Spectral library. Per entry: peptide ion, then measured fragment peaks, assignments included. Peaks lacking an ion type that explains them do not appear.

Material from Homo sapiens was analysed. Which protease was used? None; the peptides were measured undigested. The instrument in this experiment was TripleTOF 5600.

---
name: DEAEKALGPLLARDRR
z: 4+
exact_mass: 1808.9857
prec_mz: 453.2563
ms2:
- [217.0790, 1.000, "a2"]
- [522.6480, 0.816, "y14^3"]
- [1053.6270, 0.614, "y9"]
- [245.0730, 0.458, "b2"]
- [996.6050, 0.457, "y8"]
- [1148.7271, 0.356, "y10-H2O"]
- [1166.7190, 0.319, "y10"]
- [978.6220, 0.247, "y8-H2O"]
- [1219.7610, 0.203, "y11-H2O"]
- [1365.8660, 0.182, "y12"]
- [899.5510, 0.178, "y7"]
- [332.8750, 0.171, "y8^3"]
- [518.3200, 0.159, "y9-H2O^2"]
- [455.9650, 0.158, "y12^3"]
- [331.2140, 0.151, "y2"]
- [175.1220, 0.151, "y1"]
- [1237.7240, 0.146, "y11"]
- [619.3820, 0.144, "y11^2"]
- [768.4620, 0.142, "y6-H2O"]
- [1035.6130, 0.137, "y9-H2O"]
- [351.8870, 0.130, "y9^3"]
- [400.2220, 0.109, "internal-AEKA"]
- [428.2380, 0.108, "y3-H2O"]
- [1347.8149, 0.105, "y12-H2O"]
- [329.1810, 0.102, "internal-AEK"]
- [740.4110, 0.099, "b14^2"]
- [585.3180, 0.098, "y4-NH3"]
- [673.3720, 0.097, "y5"]
- [314.1860, 0.075, "y2-NH3"]
- [814.3750, 0.073, "b8"]
- [644.2870, 0.072, "b6"]
Estimated probability: 0.99

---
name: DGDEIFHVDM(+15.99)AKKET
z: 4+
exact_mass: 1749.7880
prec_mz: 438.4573
ms2:
- [1221.6060, 1.000, "y10"]
- [1074.5500, 0.777, "y9"]
- [1445.7040, 0.712, "y12-H2O"]
- [1463.7159, 0.563, "y12"]
- [526.9230, 0.381, "y13^3"]
- [1334.6840, 0.244, "y11"]
- [576.3430, 0.201, "y5"]
- [838.4140, 0.185, "y7"]
- [145.0590, 0.172, "a2"]
- [488.5790, 0.151, "y12^3"]
- [937.4840, 0.130, "y8"]
- [110.0720, 0.125, "immonium H"]
- [723.3750, 0.121, "y6"]
- [705.3730, 0.119, "y6-H2O"]
- [659.3580, 0.114, "y11-NH3^2"]
- [102.0510, 0.094, "y1-H2O"]
Estimated probability: 0.99

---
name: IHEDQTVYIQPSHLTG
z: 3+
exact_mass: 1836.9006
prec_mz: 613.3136
ms2:
- [823.4010, 1.000, "b7"]
- [1015.5290, 0.867, "y9"]
- [986.4690, 0.857, "b8"]
- [611.3090, 0.779, "y6"]
- [722.3610, 0.578, "y7-NH3"]
- [724.3290, 0.564, "b6"]
- [136.0740, 0.548, "immonium Y"]
- [706.3190, 0.457, "b6-H2O"]
- [805.3870, 0.439, "b7-H2O"]
- [435.2310, 0.404, "internal-PSHL"]
- [721.3490, 0.340, "y13-NH3^2"]
- [110.0720, 0.340, "immonium H"]
- [403.1960, 0.326, "b7-H2O^2"]
- [739.3740, 0.312, "y7"]
- [251.1480, 0.310, "b2"]
- [536.2920, 0.290, "internal-PSHLT"]
- [721.3570, 0.273, "y7-H2O"]
- [706.3490, 0.266, "b12^2"]
- [623.2740, 0.247, "b5"]
- [353.6630, 0.226, "b6-H2O^2"]
- [852.4630, 0.203, "y8"]
- [380.1940, 0.197, "b3"]
- [101.0700, 0.194, "immonium Q"]
- [322.1520, 0.188, "internal-PSH"]
- [1099.5540, 0.175, "b9"]
Estimated probability: 0.99

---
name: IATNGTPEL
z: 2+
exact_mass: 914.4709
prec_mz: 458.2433
ms2:
- [358.1980, 1.000, "y3"]
- [132.0990, 0.452, "y1"]
- [540.2720, 0.345, "b6-H2O"]
- [784.3920, 0.345, "b8"]
- [243.1350, 0.233, "y2-H2O"]
- [558.2790, 0.198, "b6"]
- [766.3970, 0.161, "b8-H2O"]
- [340.1820, 0.131, "y3-H2O"]
- [185.1230, 0.123, "b2"]
- [449.2420, 0.108, "precursor-H2O^2"]
- [261.1450, 0.099, "y2"]
- [530.3020, 0.061, "a6"]
- [273.1230, 0.058, "internal-TNG"]
- [713.3420, 0.055, "y7-H2O"]
- [498.2660, 0.053, "y5-H2O"]
- [767.3470, 0.052, "b8-NH3"]
- [655.3180, 0.050, "b7"]
- [268.1640, 0.047, "b3-H2O"]
- [400.2340, 0.044, "b4"]
- [516.2750, 0.036, "y5"]
- [731.3610, 0.024, "y7"]
Estimated probability: 0.98

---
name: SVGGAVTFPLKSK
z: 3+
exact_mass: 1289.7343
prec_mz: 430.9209
ms2:
- [552.8300, 1.000, "y11^2"]
- [1290.7660, 0.790, "precursor"]
- [159.1120, 0.438, "a2"]
- [820.5040, 0.351, "y7"]
- [572.3780, 0.337, "y5"]
- [719.4540, 0.193, "y6"]
- [339.2370, 0.091, "internal-PLK"]
- [129.1010, 0.075, "y1-H2O"]
- [919.5550, 0.067, "y8"]
- [1203.7321, 0.051, "y12"]
- [524.3190, 0.042, "y10^2"]
- [234.1450, 0.035, "y2"]
- [426.2720, 0.035, "internal-PLKS"]
- [486.3180, 0.034, "internal-FPLK"]
- [344.2340, 0.034, "y3-H2O"]
- [475.3300, 0.033, "y4"]
- [216.1370, 0.030, "a3"]
- [362.2430, 0.029, "y3"]
- [372.1960, 0.026, "b5"]
- [460.2770, 0.022, "y8^2"]
- [358.2200, 0.021, "internal-FPL"]
- [701.4410, 0.020, "y6-H2O"]
- [719.3980, 0.015, "b8"]
- [802.5070, 0.015, "y7-H2O"]
- [346.1780, 0.015, "internal-TFP"]
- [285.1610, 0.014, "internal-VGGA"]
- [1047.6250, 0.012, "y10"]
- [249.1230, 0.012, "internal-TF"]
- [242.1850, 0.012, "internal-LK"]
- [990.5940, 0.012, "y9"]
Estimated probability: 0.99